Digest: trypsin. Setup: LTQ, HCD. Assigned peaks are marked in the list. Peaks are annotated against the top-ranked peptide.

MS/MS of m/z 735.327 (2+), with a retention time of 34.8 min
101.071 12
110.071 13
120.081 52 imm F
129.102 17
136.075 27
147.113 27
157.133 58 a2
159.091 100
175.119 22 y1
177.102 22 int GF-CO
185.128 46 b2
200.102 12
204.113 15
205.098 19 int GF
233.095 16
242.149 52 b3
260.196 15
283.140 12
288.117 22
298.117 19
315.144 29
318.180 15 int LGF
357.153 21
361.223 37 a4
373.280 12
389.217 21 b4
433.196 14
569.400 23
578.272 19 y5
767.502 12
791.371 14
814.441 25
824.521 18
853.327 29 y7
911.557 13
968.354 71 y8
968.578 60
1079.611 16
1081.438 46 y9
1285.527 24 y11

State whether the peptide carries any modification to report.
Yes: carbamidomethylation on C7.

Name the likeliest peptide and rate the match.
ALGFIDC(cam)DNMSAR
Assignment confidence: confident